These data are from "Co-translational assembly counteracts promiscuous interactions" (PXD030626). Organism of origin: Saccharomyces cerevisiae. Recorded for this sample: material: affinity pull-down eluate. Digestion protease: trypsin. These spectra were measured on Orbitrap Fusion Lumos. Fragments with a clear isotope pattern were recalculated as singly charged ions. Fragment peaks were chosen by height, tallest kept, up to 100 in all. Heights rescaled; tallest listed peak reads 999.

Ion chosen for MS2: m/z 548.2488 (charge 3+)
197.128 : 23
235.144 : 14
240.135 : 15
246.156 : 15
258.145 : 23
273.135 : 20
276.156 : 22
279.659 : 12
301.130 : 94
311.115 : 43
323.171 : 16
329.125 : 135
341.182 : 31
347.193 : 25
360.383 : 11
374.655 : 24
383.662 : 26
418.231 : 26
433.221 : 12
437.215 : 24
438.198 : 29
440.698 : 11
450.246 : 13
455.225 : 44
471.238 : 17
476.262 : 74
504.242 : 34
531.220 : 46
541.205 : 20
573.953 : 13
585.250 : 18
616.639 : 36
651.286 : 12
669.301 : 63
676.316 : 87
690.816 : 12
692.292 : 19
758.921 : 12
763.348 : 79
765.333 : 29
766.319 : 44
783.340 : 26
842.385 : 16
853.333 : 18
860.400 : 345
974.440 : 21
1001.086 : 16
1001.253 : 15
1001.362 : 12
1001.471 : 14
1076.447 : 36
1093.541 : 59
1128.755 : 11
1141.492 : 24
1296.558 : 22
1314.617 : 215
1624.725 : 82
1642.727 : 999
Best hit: [Formyl]-YHPDKNPSEEAAEK
Confidence: very likely, 85%
Modified residues: formylation on the N-terminus
Explained intensity: 76%
Cleavages seen: 9 of 13
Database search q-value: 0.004
Protein: Mitochondrial protein import protein MAS5 (YDJ1, P25491)
Residues: 33-46
Species: Saccharomyces cerevisiae
Observed mass: 1641.725 Da
Residues the ladder does not order: Y1-H2, P3-D4, E13-K14
Fragment assignments:
1642.727 precursor
860.400 y8
1314.617 y12
329.125 b2
301.130 a2
676.316 y6
763.348 y7
669.301 b5
766.319 b6-NH3
455.225 internal PDKN
311.115 b2-H2O
341.182 internal PDK
765.333 b6-H2O
418.231 y4
783.340 b6
383.662 b6-NH3++
347.193 y3
258.145 y2-H2O
276.156 y2
1296.558 b11
974.440 y9
541.205 b4
585.250 internal PSEEAA
842.385 y8-H2O
651.286 b5-H2O
440.698 b7++